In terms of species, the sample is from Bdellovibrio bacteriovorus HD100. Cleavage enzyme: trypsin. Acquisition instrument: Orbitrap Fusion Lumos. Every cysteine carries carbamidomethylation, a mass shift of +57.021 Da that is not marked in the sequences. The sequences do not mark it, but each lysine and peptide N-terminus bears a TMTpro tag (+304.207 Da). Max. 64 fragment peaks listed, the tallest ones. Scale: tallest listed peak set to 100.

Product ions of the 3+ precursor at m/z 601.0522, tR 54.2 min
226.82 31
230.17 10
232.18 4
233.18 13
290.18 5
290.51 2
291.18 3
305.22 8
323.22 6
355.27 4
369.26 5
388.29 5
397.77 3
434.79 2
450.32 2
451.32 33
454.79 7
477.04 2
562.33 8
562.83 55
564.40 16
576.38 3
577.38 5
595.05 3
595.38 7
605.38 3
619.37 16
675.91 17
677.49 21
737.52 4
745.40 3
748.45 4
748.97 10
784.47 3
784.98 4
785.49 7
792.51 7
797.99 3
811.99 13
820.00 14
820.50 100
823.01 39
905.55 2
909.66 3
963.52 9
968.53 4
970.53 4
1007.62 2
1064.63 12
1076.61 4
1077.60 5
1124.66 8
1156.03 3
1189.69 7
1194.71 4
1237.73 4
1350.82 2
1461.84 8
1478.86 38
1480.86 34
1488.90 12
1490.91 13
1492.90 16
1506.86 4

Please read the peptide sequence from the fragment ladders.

For precursor m/z 601.0522 and charge 3+: neutral mass 1800.135 Da.

y-ion series, C-terminus onward, starting at 19.018 (water plus a proton):
y1 451.32: +432.30 = K(+304.21)
y2 564.40: +113.08 = L/I
y3 677.49: +113.09 = L/I
y4 792.51: +115.02 = D
y 1064.63: +272.12 = an unread stretch
Step from the last y ion to MH+: 736.51 = K(+304.21) with the terminal +304.21

b-ion series, N-terminus onward, starting at 1.007 (a proton):
b1 737.52: +736.51 = K(+304.21) with the terminal +304.21
b 1124.66: +387.14 = an unread stretch
b 1237.73: +113.07 = L/I
b 1350.82: +113.09 = L/I
Subtract the last b ion from the whole peptide (MH+, less water): 432.31 = K(+304.21)

Partial sequence: K[272.12]DLLK. L is written for L/I.

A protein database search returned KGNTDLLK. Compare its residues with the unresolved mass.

GNT weighs 272.112, for the gap of 272.12.
The whole peptide comes to 1800.129 Da, against 1800.135 measured.

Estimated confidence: 0.99
Fragment matches: 305.22: tag ion | 369.26: b1²⁺ | 397.77: b2²⁺ | 451.32: y1 | 454.79: b3²⁺ | 562.83: b5²⁺ | 564.40: y2 | 595.05: prec-H2O³⁺ | 595.38: prec-NH3³⁺ | 619.37: b6²⁺ | 675.91: b7²⁺ | 677.49: y3 | 737.52: b1 | 792.51: y4 | 1064.63: y7 | 1124.66: b5 | 1237.73: b6 | 1350.82: b7